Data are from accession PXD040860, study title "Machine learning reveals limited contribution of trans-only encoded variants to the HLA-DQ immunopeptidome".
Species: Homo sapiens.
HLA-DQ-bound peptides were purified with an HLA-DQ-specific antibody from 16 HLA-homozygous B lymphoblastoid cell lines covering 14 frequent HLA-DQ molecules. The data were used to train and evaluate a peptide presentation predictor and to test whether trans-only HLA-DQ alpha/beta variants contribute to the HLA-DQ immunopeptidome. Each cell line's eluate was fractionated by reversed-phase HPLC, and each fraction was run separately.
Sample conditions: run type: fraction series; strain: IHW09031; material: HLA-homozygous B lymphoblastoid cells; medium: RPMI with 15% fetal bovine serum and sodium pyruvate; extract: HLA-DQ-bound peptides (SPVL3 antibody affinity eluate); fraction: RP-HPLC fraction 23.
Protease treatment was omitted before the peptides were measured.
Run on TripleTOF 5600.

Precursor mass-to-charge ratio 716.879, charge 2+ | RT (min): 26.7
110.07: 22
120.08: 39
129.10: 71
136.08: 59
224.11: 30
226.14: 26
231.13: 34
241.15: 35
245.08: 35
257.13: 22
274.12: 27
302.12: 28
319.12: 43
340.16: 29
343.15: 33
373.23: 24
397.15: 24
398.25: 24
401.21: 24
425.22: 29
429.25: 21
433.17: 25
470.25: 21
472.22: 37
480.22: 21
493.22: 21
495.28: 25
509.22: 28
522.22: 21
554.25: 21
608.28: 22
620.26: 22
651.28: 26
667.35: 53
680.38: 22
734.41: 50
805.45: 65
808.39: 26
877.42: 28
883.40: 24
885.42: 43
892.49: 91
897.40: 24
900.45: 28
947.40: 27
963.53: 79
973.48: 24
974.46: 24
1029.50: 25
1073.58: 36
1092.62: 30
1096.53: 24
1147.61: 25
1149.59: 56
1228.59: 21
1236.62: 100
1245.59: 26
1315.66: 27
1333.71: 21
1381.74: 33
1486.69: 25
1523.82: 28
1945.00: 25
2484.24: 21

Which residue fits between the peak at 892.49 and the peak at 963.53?
The residue mass of alanine (A) is 71.04, which matches the gap of 71.04.

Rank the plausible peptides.
VPSGEASAAFERLV (prob. 0.99)

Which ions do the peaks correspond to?
734.41: y(6) | 805.45: y(7) | 892.49: y(8) | 963.53: y(9) | 1149.59: y(11) | 1236.62: y(12) | 667.35: y(13)^2 | 1315.66: b(13) | 120.08: Imm-F